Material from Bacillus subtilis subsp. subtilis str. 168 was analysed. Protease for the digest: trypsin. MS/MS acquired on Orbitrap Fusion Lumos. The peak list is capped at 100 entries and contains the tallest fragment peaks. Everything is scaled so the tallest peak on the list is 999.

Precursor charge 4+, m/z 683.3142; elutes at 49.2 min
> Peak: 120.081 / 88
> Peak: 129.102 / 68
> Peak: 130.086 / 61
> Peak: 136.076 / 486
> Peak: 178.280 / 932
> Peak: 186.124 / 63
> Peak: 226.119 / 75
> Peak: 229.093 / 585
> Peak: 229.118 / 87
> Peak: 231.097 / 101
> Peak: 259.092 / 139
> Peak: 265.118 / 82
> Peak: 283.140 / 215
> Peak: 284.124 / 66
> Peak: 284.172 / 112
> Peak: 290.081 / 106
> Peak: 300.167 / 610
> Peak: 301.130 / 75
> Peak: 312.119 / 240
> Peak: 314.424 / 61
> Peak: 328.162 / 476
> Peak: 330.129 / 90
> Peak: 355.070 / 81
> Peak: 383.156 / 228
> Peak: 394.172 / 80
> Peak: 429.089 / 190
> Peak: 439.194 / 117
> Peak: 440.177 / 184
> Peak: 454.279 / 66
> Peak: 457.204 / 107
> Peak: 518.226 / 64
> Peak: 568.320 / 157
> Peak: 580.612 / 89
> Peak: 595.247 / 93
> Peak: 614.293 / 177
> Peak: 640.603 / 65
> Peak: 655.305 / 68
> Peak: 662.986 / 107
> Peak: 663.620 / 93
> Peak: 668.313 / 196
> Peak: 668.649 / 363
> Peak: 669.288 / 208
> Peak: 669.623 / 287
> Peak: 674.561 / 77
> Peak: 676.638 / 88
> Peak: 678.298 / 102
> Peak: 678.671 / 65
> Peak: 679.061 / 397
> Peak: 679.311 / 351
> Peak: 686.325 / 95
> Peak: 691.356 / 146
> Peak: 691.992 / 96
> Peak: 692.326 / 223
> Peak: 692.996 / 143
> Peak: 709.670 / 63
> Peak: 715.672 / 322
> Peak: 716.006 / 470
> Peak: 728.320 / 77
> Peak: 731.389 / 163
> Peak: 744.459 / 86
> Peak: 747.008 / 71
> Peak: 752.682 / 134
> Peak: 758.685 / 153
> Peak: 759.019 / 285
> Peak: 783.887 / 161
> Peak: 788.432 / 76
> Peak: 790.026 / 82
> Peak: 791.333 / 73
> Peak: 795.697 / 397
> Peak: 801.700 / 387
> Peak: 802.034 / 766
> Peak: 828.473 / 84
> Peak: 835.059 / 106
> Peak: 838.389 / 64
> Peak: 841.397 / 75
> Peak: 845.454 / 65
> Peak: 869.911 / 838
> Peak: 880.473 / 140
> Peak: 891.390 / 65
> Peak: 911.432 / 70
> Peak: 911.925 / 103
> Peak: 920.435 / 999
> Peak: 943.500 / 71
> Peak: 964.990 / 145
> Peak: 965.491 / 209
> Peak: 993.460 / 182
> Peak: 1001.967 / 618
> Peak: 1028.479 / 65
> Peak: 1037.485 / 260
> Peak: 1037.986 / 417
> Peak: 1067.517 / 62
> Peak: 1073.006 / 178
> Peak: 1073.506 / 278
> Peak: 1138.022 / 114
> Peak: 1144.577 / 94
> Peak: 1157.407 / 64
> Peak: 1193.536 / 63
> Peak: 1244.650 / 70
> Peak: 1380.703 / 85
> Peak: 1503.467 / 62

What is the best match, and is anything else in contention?
1. GGNVEEAAYTGDGEHVNSDFLNGLHK (prob. 99%)

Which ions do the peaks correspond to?
Imm-F 120.081
y1-H2O 129.102
y1-NH3 130.086
Imm-Y 136.076
b3 229.093
int VE 229.118
int EE-CO 231.097
int EE 259.092
int YT 265.118
y2 284.172
a4 300.167
int EEA-H2O 312.119
b4 328.162
int EEA 330.129
b5-H2O 439.194
b5-NH3 440.177
y4 454.279
b5 457.204
y5 568.320
y18³⁺ 668.313
y18³⁺ iso1 668.649
p-NH3⁴⁺ 679.061
p-NH3⁴⁺ iso1 679.311
y19³⁺ 691.992
y19³⁺ iso1 692.326
y20³⁺ 715.672
y20³⁺ iso1 716.006
b8 728.320
y21³⁺ 758.685
y21³⁺ iso1 759.019
y14²⁺ 783.887
y22³⁺ 801.700
y22³⁺ iso1 802.034
y7 828.473
y15²⁺ 841.397
y16²⁺ 869.911
b9 891.390
y17-H2O²⁺ 911.432
y17-NH3²⁺ 911.925
y17²⁺ 920.435
y8 943.500
y18-NH3²⁺ 993.460
y18²⁺ 1001.967
y19-H2O²⁺ 1028.479
y19²⁺ 1037.485
y19²⁺ iso1 1037.986
y20²⁺ 1073.006
y20²⁺ iso1 1073.506
y10 1144.577
y22-NH3²⁺ 1193.536
y12 1380.703

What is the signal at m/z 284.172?
At m/z 284.172: y2, corresponding to the last 2 residues (HK), charge 1+.

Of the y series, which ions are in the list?
y2, y4, y5, y7, y8, y10, y12, y14, y15, y16, y17, y18, y19, y20, y21 and y22.

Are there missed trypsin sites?
Missed sites: 0.

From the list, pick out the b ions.
b3, b4, b5, b8 and b9.